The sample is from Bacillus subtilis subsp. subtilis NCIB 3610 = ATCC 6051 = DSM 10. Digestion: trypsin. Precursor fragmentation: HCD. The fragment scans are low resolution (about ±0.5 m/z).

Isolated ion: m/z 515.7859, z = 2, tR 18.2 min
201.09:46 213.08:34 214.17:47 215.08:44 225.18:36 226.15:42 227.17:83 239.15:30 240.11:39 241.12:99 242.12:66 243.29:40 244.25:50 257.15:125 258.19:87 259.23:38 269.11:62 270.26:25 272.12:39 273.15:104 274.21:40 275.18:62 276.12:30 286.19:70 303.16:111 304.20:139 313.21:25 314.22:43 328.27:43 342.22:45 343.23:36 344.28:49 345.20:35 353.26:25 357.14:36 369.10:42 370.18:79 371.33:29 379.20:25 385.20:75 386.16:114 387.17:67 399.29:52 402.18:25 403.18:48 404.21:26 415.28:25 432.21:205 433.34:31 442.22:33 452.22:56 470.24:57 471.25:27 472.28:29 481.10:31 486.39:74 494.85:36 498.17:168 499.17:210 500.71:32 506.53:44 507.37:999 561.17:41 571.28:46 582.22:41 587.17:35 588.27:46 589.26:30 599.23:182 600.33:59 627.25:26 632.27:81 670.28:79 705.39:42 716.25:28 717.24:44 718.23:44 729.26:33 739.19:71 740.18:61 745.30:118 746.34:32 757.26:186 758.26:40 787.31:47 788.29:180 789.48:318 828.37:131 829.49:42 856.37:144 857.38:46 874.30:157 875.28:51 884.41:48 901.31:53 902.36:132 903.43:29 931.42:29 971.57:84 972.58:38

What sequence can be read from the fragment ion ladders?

With m/z 515.7859 and charge 2+, the precursor has a neutral mass of 1029.557 Da.

y series from the C-terminal end, starting value H2O + H+ (19.018):
y(n) 432.21: +413.19 = residues not identified by this step
y(n) 561.17: +128.96 = E
y(n) 632.27: +71.10 = A
y(n) 745.30: +113.03 = L/I
y(n) 874.30: +129.00 = E
Last y ion to MH+: 156.26 = R

Stepping through the b ions from the N-terminus, beginning from a proton (1.007):
b(n) 470.24: +469.23 = residues not identified by this step
b(n) 599.23: +128.99 = E
b(n) 670.28: +71.05 = A
b(n) 757.26: +86.98 = S
b(n) 856.37: +99.11 = V
The gap from the last b ion to the whole peptide (MH+, less water) is 156.18, which corresponds to R

Assigned peptide REIAEASVR, theoretical mass 1029.557 Da. The steps do not tell L from I, so the letters chosen there are not shown by the ladders.

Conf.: firm
Annotated peaks:
432.21: y4
561.17: y5
632.27: y6
745.30: y7
874.30: y8
470.24: b4
599.23: b5
670.28: b6
757.26: b7
856.37: b8
257.15: y2-NH3
269.11: b2-NH3
452.22: b4-H2O
582.22: b5-NH3
828.37: a8
433.34: y4 isotope
600.33: b5 isotope
746.34: y7 isotope
758.26: b7 isotope
875.28: y8 isotope